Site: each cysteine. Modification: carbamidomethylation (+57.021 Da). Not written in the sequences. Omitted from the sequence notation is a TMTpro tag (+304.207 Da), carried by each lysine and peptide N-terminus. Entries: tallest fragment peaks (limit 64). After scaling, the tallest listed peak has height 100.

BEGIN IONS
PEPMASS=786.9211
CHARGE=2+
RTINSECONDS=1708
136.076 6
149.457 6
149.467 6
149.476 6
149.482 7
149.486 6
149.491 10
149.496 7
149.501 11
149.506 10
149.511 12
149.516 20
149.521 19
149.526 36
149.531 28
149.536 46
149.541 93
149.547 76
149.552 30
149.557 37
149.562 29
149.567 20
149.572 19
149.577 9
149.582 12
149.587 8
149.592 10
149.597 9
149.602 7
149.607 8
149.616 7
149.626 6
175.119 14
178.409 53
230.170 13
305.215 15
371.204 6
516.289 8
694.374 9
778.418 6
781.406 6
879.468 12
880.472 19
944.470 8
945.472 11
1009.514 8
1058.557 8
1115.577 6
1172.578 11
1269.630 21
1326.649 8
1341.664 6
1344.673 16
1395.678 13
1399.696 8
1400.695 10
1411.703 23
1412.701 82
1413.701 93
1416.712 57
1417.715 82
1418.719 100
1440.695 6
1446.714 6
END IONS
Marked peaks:
175.119 → y1 +R
516.289 → y5
879.468 → y8 +SYI
694.374 → b3 +PYE
781.406 → b4 +S
944.470 → b5 +Y
371.204 → y3-17
136.076 → Imm-Y
305.215 → tag ion
Candidate: PYESYIGANVR, probability 0.80; something else, probability 0.20
Precursor neutral mass: 1571.828 Da

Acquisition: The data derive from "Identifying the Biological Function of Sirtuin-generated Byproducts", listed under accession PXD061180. Derived from Homo sapiens. Peptides were generated by digestion with trypsin. MS instrument: Orbitrap Fusion Lumos | fragmentation: HCD.